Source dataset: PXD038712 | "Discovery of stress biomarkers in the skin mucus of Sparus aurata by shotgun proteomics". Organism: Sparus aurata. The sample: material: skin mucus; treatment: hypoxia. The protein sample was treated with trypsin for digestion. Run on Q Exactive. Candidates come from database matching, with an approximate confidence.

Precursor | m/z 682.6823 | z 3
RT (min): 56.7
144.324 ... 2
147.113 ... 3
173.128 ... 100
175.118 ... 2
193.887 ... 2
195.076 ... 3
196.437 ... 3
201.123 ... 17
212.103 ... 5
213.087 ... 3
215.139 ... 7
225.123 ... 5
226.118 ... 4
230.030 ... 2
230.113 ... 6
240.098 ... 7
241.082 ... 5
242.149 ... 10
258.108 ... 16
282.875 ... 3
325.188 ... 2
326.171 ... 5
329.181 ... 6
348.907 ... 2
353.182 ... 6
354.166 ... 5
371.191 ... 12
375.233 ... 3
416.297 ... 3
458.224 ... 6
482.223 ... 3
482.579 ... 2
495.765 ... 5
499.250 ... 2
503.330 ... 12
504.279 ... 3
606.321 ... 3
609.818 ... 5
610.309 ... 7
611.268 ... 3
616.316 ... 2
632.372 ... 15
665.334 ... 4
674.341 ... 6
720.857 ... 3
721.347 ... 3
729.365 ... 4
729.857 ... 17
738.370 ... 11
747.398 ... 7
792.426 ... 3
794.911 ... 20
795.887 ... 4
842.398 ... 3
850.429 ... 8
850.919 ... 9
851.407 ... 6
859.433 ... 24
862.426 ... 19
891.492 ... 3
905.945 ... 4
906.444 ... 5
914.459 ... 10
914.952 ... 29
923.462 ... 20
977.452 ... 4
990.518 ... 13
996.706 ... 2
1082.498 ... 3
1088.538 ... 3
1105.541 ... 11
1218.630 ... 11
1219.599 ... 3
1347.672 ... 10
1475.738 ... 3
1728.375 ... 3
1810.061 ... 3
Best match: SLQEIQELDKDDESLRK
Estimated confidence: 99%
Elemental formula: C85H144N24O34 | Theoretical neutral mass: 2045.0277 Da | Share of listed intensity explained: 77% | Bonds covered: 14 of 16 | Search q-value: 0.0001 | Source protein: Rho GDP-dissociation inhibitor 1 (ARHGDIA, A0A671YPH1) | Residues: 34-50 | Measured neutral mass: 2045.025 Da
Fragment ions: y1+ at 147.113, a2+ at 173.128, b2+ at 201.123, int. QE-CO at 230.113, int. QE-H2O at 240.098, int. LQ at 242.149, int. QE at 258.108, b3+ at 329.181, int. LQE-H2O at 353.182, int. LQE at 371.191, y3+ at 416.297, b4+ at 458.224, y8++ at 495.765, int. QEIQ at 499.250, y4+ at 503.330, y10++ at 609.818, y5+ at 632.372, y11-H2O++ at 665.334, y11++ at 674.341, y12-H2O++ at 729.365, y12-NH3++ at 729.857, y12++ at 738.370, y6+ at 747.398, y13++ at 794.911, y14-H2O++ at 850.429, y14-NH3++ at 850.919, y14++ at 859.433, y7+ at 862.426, y15-H2O++ at 914.459, y15-NH3++ at 914.952, y15++ at 923.462, y8+ at 990.518, y9+ at 1105.541, y10+ at 1218.630, y11+ at 1347.672, y12+ at 1475.738